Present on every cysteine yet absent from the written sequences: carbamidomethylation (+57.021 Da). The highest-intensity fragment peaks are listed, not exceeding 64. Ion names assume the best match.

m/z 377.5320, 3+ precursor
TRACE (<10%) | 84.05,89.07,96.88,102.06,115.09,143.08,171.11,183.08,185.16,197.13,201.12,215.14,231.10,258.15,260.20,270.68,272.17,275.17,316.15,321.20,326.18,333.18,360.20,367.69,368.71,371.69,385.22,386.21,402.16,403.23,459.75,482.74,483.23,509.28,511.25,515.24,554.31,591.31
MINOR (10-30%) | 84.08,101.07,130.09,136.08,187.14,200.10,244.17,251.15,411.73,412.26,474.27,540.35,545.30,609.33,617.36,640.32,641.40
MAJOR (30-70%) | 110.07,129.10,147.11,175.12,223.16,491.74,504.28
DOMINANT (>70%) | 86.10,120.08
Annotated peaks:
- imm Q-NH3, 84.05
- imm K-NH3, 84.08
- imm L/I, 86.10
- imm Q, 101.07
- y1-H2O, 129.10
- y1-NH3, 130.09
- y1, 147.11
- b2-NH3, 183.08
- b2, 200.10
- y2-NH3, 258.15
- y2, 275.17
- SDL internal, 316.15
- y3-H2O, 385.22
- y3-NH3, 386.21
- b4, 402.16
- y3, 403.23
- y4, 474.27
- b5, 515.24
- y5, 545.30
Putative IDs:
1) AQSDLAAAQQK, 0.99
Molecular formula: C46H79N15O18
Error: +1.3 ppm
Explained intensity: 36%
Order taken from the database: A1-Q2, S3-D4

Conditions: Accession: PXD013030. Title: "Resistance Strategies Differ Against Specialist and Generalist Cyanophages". The sample: organism: Synechococcus; treatment: cyanophage infection. The proteins were cleaved with trypsin. Which instrument and fragmentation? Q Exactive and HCD.